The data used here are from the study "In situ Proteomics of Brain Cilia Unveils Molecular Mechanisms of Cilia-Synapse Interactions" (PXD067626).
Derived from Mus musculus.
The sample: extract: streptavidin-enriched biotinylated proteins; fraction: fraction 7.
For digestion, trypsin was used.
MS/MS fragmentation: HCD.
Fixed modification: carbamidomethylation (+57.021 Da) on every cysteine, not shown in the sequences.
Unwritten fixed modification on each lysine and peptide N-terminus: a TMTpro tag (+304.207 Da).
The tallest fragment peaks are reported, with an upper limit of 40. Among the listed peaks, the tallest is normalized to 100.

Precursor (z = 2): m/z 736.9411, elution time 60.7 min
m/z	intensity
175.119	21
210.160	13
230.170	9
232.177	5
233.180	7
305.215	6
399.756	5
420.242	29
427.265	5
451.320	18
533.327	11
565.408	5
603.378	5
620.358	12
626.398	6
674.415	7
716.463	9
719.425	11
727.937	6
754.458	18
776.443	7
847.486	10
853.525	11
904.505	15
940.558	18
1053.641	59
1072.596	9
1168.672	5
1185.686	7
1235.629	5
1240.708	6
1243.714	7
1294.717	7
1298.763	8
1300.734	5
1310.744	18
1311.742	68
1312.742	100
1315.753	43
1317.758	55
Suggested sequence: DLSVGAGPAILR
Estimated probability: 0.99
Alternatives: none found
Chemical formula: C59[13C]7H114N16[15N]2O19
Monoisotopic mass: 1471.8683 Da
Precursor mass error: -0.5 ppm
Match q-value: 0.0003
From protein: DmX-like protein 2 (Dmxl2, Q8BPN8)
Species: Mus musculus
Neutral mass: 1471.868 Da
Fragment annotation: 175.119 [y1], 305.215 [whole tag], 420.242 [b1], 427.265 [y9++], 533.327 [b2], 620.358 [b3], 626.398 [y6], 719.425 [b4], 727.937 [precursor-H2O++], 754.458 [y8], 776.443 [b5], 847.486 [b6], 853.525 [y9], 904.505 [b7], 940.558 [y10], 1053.641 [y11], 1072.596 [b9], 1185.686 [b10], 1298.763 [b11]